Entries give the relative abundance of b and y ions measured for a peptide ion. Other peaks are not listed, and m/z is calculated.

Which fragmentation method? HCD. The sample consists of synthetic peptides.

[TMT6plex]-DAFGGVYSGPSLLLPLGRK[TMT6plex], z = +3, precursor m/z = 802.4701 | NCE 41
• 345.197, 0.60 "b1"
• 376.276, 0.34 "y1"
• 400.271, 0.10 "y5++"
• 416.234, 0.41 "b2"
• 456.813, 0.03 "y6++"
• 513.355, 0.01 "y7++"
• 532.377, 0.02 "y2"
• 563.303, 0.26 "b3"
• 569.897, 0.01 "y8++"
• 589.398, 0.05 "y3"
• 620.324, 0.26 "b4"
• 661.940, 0.03 "y10++"
• 677.346, 1.00 "b5"
• 690.450, 0.03 "y11++"
• 702.482, 0.03 "y4"
• 733.966, 0.03 "y12++"
• 776.414, 0.88 "b6"
• 799.535, 0.46 "y5"
• 815.498, 0.02 "y13++"
• 912.619, 0.14 "y6"
• 922.054, 0.01 "y16++"
• 939.477, 0.30 "b7"
• 1025.703, 0.12 "y7"
• 1026.509, 0.19 "b8"
• 1083.531, 0.23 "b9"
• 1138.787, 0.04 "y8"
• 1225.819, 0.05 "y9"
• 1267.616, 0.06 "b11"
• 1322.872, 0.07 "y10"
• 1379.894, 0.08 "y11"
• 1466.926, 0.08 "y12"
• 1629.989, 0.04 "y13"
• 1843.100, 0.01 "y16"

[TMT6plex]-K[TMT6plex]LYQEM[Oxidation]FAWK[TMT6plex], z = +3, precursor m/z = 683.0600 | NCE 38
• 294.218, 0.21 "b1++"
• 350.760, 0.29 "b2++"
• 376.276, 0.65 "y1"
• 432.291, 0.41 "b3++"
• 496.321, 0.43 "b4++"
• 560.842, 1.00 "b5++"
• 562.355, 0.66 "y2"
• 587.428, 0.17 "b1"
• 633.392, 0.54 "y3"
• 634.360, 0.24 "b6++"
• 700.512, 0.07 "b2"
• 707.894, 0.07 "b7++"
• 743.412, 0.05 "b8++"
• 780.461, 0.25 "y4"
• 927.496, 0.02 "y5"
• 991.634, 0.06 "b4"
• 1056.539, 0.02 "y6"
• 1120.677, 0.10 "b5"
• 1267.712, 0.01 "b6"
• 1671.897, 0.02 "b9"

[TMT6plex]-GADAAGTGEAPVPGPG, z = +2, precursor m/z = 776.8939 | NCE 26
• 173.092, 0.24 "y2"
• 230.114, 0.07 "y3"
• 327.166, 1.00 "y4"
• 473.256, 0.02 "b3"
• 523.287, 0.05 "y6"
• 594.325, 0.02 "y7"
• 615.330, 0.02 "b5"
• 773.399, 0.02 "b7"
• 959.463, 0.05 "b9"
• 1030.500, 0.17 "b10"
• 1127.553, 0.02 "b11"
• 1226.621, 0.74 "b12"
• 1380.696, 0.02 "b14"

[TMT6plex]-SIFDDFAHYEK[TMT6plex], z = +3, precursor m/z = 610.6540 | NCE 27
• 376.276, 0.21 "y1"
• 403.224, 0.95 "y4++"
• 438.742, 0.11 "y5++"
• 505.318, 0.68 "y2"
• 512.277, 0.47 "y6++"
• 569.790, 0.37 "y7++"
• 581.790, 0.84 "b8++"
• 663.322, 0.26 "b9++"
• 668.382, 1.00 "y3"
• 692.382, 0.26 "b4"
• 727.843, 0.16 "b10++"
• 805.441, 0.21 "y4"
• 807.409, 0.47 "b5"
• 954.477, 0.16 "b6"
• 1025.514, 0.58 "b7"

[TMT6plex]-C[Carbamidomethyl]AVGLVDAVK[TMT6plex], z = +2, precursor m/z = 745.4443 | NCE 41
• 376.276, 1.00 "y1"
• 390.201, 0.53 "b1"
• 461.238, 0.49 "b2"
• 475.344, 0.11 "y2"
• 546.381, 0.58 "y3"
• 560.306, 0.33 "b3"
• 617.328, 0.45 "b4"
• 661.408, 0.17 "y4"
• 730.412, 0.41 "b5"
• 760.477, 0.13 "y5"
• 829.480, 0.13 "b6"
• 930.582, 0.22 "y7"
• 944.507, 0.52 "b7"
• 1015.544, 0.16 "b8"
• 1100.688, 0.11 "y9"
• 1114.613, 0.04 "b9"

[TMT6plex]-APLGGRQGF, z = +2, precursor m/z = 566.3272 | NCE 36
• 166.086, 0.08 "y1"
• 223.108, 0.04 "y2"
• 301.207, 0.45 "b1"
• 351.166, 0.02 "y3"
• 391.248, 0.18 "b6++"
• 398.260, 0.02 "b2"
• 416.227, 0.03 "y8++"
• 455.277, 0.02 "b7++"
• 483.788, 0.03 "b8++"
• 507.267, 0.01 "y4"
• 511.344, 0.14 "b3"
• 564.289, 0.02 "y5"
• 568.366, 0.10 "b4"
• 621.310, 0.10 "y6"
• 625.387, 0.10 "b5"
• 734.394, 0.08 "y7"
• 781.488, 0.02 "b6"
• 831.447, 1.00 "y8"

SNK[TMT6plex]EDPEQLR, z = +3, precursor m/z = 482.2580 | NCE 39
• 175.119, 0.22 "y1"
• 202.082, 0.23 "b2"
• 280.174, 0.07 "b3++"
• 288.203, 0.04 "y2"
• 321.682, 0.18 "y5++"
• 416.262, 0.18 "y3"
• 545.304, 0.18 "y4"
• 559.340, 0.11 "b3"
• 622.346, 0.03 "y8++"
• 642.357, 1.00 "y5"
• 688.383, 0.06 "b4"
• 757.384, 0.05 "y6"
• 803.410, 0.09 "b5"
• 886.427, 0.01 "y7"

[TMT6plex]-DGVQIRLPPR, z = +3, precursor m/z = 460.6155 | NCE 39
• 175.119, 0.85 "y1"
• 185.116, 0.07 "y3++"
• 272.172, 0.15 "y2"
• 319.708, 0.03 "y5++"
• 345.197, 0.24 "b1"
• 369.224, 0.74 "y3"
• 402.219, 0.47 "b2"
• 440.280, 0.04 "y7++"
• 449.769, 1.00 "b6++"
• 482.309, 0.42 "y4"
• 489.814, 0.03 "y8++"
• 501.287, 0.67 "b3"
• 506.311, 0.49 "b7++"
• 518.325, 0.97 "y9++"
• 554.837, 0.07 "b8++"
• 603.364, 0.12 "b9++"
• 629.346, 0.40 "b4"
• 742.430, 0.07 "b5"
• 879.552, 0.03 "y7"

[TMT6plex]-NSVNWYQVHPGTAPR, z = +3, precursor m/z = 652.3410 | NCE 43
• 175.119, 0.10 "y1"
• 272.172, 0.11 "y2"
• 299.669, 0.04 "y6++"
• 343.209, 0.07 "y3"
• 344.213, 0.11 "b1"
• 431.245, 0.29 "b2"
• 444.257, 0.05 "y4"
• 501.278, 0.17 "y5"
• 530.314, 0.29 "b3"
• 598.331, 0.96 "y6"
• 644.357, 1.00 "b4"
• 735.390, 0.23 "y7"
• 830.436, 0.46 "b5"
• 834.458, 0.11 "y8"
• 962.517, 0.09 "y9"
• 993.499, 0.22 "b6"
• 1121.558, 0.12 "b7"
• 1125.580, 0.03 "y10"
• 1220.626, 0.02 "b8"